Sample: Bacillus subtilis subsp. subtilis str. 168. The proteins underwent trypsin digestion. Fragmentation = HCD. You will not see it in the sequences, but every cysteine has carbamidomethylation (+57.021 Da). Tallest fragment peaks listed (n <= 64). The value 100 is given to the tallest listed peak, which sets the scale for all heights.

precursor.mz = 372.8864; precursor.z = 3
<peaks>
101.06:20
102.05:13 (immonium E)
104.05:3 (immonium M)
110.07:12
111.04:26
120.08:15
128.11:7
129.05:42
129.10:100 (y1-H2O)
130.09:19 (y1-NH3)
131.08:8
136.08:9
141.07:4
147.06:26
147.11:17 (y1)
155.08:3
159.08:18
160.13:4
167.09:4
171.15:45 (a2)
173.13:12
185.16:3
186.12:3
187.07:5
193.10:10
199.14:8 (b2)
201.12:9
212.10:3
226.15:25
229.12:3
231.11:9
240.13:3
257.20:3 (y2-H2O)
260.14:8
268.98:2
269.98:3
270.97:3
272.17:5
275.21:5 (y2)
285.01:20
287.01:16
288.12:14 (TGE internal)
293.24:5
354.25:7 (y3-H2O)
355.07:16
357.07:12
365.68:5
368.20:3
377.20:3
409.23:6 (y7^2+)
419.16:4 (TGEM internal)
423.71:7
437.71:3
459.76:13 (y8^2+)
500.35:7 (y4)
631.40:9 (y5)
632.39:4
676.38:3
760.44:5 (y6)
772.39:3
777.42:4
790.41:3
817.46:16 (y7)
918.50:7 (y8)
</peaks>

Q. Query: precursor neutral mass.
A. 1115.637 Da = 3 × (m/z − 1.00728).

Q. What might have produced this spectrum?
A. VVTGEMKPKK (near certain)